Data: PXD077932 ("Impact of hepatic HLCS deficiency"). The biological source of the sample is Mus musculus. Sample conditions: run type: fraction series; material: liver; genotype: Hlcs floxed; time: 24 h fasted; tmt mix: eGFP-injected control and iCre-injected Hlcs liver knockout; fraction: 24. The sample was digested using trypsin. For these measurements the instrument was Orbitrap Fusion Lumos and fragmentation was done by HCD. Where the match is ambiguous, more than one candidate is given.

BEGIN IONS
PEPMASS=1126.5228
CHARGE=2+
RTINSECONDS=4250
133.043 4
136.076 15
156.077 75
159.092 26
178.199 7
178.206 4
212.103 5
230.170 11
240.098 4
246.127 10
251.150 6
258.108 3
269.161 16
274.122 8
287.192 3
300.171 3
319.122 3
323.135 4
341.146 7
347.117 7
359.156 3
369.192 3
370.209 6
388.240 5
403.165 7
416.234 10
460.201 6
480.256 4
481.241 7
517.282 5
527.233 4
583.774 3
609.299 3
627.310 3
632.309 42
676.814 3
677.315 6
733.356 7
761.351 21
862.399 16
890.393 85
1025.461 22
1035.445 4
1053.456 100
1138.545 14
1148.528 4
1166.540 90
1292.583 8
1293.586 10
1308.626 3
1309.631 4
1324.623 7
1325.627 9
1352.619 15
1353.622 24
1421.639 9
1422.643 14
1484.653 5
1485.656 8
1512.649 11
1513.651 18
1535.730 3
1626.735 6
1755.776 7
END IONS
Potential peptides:
1. (tmt)-GETDEEYLWC(cam)IEQTLH (0.99)
Modifications: a TMT 6/10/11-plex tag on the N-terminus and carbamidomethylation on C10
Formula: C96[13C]4H147N22[15N]O34S
Monoisotopic mass: 2251.0306 Da
Error: +0.2 ppm
Bond coverage: 14 of 15
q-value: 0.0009
Termini: one end was not made by the enzyme
What each peak is:
m/z 156.077: y1
m/z 269.161: y2
m/z 370.209: y3
m/z 627.310: y5
m/z 287.192: b1
m/z 416.234: b2
m/z 517.282: b3
m/z 632.309: b4
m/z 761.351: b5
m/z 890.393: b6
m/z 1053.456: b7
m/z 1166.540: b8
m/z 1352.619: b9
m/z 1512.649: b10
m/z 251.150: y2-H2O
m/z 480.256: y4-H2O
m/z 481.241: y4-NH3
m/z 609.299: y5-H2O
m/z 1035.445: b7-H2O
m/z 1148.528: b8-H2O
m/z 388.240: a2
m/z 733.356: a5
m/z 862.399: a6
m/z 1025.461: a7
m/z 1138.545: a8
m/z 1324.623: a9
m/z 1484.653: a10
m/z 240.098: int(EQ-H2O)
m/z 246.127: int(C(cam)I-CO)
m/z 258.108: int(EQ)
m/z 274.122: int(C(cam)I)
m/z 300.171: int(LW)
m/z 319.122: int(WC(cam)-CO)
m/z 341.146: int(EQT-H2O)
m/z 347.117: int(WC(cam))
m/z 359.156: int(EQT)
m/z 403.165: int(C(cam)IE)
m/z 460.201: int(LWC(cam))
m/z 133.043: immonium C(cam)
m/z 136.076: immonium Y
m/z 159.092: immonium W
m/z 230.170: intact tag
m/z 1325.627: a9 isotope
m/z 1353.622: b9 isotope
m/z 1513.651: b10 isotope